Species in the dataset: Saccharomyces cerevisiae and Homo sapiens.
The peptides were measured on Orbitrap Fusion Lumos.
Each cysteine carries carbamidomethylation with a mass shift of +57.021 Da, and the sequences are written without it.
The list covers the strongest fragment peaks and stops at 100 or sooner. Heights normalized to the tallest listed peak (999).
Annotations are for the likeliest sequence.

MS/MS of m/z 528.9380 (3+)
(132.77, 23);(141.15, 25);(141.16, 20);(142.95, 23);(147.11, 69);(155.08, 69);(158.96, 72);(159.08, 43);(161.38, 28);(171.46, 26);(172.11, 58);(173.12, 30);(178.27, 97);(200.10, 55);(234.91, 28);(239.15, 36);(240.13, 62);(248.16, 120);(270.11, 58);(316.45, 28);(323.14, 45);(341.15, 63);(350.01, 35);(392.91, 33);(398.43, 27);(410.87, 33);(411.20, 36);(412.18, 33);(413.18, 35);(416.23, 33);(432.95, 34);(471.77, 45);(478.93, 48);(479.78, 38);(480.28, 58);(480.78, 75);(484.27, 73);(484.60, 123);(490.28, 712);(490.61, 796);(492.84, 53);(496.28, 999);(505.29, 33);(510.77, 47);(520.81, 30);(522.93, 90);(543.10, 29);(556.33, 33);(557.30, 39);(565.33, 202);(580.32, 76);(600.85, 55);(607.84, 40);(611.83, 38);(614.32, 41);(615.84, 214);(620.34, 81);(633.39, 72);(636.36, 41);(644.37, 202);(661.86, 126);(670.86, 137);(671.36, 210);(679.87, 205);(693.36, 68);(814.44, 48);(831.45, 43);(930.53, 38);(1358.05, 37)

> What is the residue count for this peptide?
Residues: 14.

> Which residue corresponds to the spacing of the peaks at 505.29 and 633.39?
Gap: 128.10 | Match: lysine (K) | Residue mass: 128.09

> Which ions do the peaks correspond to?
y1 147.11
b2-H2O 239.15
b2-NH3 240.13
y2 248.16
b8(2+) 412.18
y7-H3PO4(2+) 416.23
precursor-H3PO4(3+) 496.28
y4 505.29
precursor-H2O(3+) 522.93
b6 557.30
y11-H3PO4(2+) 580.32
y12-H3PO4(2+) 615.84
b12-H3PO4(2+) 620.34
y5 633.39
b13-H3PO4(2+) 670.86
b13-H3PO4(2+) 13C 671.36
y13-H3PO4(2+) 679.87
y7-H3PO4 831.45
y8-H3PO4 930.53

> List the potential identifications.
KQASAAVS[+79.9663]EKKETK
Confidence in the match: confident, 99%
Not ruled out: nothing close

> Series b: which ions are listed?
b6 and b8.